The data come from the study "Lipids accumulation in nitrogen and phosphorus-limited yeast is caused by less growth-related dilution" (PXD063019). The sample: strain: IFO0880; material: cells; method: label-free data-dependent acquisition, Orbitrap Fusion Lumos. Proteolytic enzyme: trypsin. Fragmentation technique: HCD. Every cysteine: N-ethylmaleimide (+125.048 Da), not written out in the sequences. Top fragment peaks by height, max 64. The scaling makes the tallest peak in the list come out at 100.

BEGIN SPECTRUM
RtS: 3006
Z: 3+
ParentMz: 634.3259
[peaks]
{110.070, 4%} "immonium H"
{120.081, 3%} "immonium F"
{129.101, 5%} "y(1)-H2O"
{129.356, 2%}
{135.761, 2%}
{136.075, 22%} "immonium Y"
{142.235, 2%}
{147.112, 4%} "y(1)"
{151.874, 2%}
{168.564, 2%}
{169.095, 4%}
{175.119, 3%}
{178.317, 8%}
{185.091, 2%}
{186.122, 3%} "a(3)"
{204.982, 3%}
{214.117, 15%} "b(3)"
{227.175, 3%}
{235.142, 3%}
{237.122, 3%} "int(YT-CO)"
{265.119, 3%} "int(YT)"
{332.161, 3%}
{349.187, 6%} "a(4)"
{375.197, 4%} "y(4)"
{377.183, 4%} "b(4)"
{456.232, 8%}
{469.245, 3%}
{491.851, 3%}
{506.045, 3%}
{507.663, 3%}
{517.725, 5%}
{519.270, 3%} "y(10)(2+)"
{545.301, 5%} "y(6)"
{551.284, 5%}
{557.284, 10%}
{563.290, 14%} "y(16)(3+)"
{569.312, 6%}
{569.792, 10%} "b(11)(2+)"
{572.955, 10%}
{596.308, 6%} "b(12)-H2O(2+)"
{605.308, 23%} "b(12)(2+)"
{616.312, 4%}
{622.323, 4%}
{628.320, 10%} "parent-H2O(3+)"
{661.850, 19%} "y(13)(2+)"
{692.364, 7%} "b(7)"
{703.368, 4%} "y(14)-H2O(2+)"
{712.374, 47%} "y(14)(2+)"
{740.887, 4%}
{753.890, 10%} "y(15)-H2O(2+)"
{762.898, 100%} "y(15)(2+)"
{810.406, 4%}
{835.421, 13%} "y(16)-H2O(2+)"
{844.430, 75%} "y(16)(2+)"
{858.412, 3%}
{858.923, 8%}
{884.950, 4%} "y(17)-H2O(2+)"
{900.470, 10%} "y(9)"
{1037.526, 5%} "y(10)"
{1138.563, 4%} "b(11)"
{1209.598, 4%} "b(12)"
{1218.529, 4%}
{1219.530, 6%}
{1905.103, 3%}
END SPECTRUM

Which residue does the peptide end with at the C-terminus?
K = lysine.

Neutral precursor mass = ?
It is 1899.956 Da, since (m/z − 1.00728) × 3 gives that value.

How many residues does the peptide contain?
19 residues in total.

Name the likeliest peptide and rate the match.
GGVYTTLATHHAFGLGGNK
P(correct): 99%